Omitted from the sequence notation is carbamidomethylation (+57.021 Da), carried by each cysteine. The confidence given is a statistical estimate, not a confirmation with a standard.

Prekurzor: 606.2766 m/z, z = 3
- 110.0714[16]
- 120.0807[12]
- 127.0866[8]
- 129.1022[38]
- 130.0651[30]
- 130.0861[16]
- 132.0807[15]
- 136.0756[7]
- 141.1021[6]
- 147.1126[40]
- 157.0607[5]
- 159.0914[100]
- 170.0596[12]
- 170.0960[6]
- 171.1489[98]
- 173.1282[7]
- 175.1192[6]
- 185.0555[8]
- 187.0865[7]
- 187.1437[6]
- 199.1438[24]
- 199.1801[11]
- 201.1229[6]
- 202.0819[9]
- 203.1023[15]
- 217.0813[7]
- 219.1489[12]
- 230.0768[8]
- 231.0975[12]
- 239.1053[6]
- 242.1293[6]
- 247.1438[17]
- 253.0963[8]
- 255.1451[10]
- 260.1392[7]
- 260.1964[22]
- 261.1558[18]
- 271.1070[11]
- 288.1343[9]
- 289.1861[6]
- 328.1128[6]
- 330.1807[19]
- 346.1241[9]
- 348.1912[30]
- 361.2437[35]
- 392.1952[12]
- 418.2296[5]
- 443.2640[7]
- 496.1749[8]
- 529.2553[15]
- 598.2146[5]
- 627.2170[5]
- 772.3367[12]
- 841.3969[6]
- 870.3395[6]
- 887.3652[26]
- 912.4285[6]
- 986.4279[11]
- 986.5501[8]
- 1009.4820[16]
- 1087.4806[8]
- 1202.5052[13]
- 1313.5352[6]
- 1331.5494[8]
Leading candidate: VVWTEDTVDNEHMNK
P(correct): 99%
Could also be: none found
Modified residues: none
Calculated monoisotopic mass: 1815.8098 Da
Share of listed intensity explained: 60%
Backbone bonds with an ion: 11 of 14
Order taken from the database: W3-T4, N10-E11
Fragment annotation: 110.0714 immonium H, 129.1022 y1-18, 130.0861 y1-17, 147.1126 y1, 159.0914 immonium W, 171.1489 a2, 173.1282 internal TV-28, 199.1438 b2, 201.1229 internal TV, 202.0819 internal DN-28, 203.1023 internal TE-28, 217.0813 internal DT, 230.0768 internal DN, 231.0975 internal TE, 260.1392 internal WT-28, 261.1558 y2, 288.1343 internal WT, 328.1128 internal TED-18, 346.1241 internal TED, 392.1952 y3, 496.1749 internal DNEH, 529.2553 y4, 772.3367 y6, 870.3395 y7-17, 887.3652 y7, 986.4279 y8, 1087.4806 y9, 1202.5052 y10, 1313.5352 y11-18, 1331.5494 y11

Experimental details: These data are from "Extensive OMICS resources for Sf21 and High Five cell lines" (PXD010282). Species listed for the study: Spodoptera frugiperda and Trichoplusia ni. Sample conditions: strain: Sf21; material: cells; extract: tryptic peptides, high pH reversed-phase prefractionated; method: MaxQuant Andromeda peak list, HCD FTMS. enzyme=trypsin. The peak lists were processed by MaxQuant, which moves fragments of known charge to their 1+ m/z.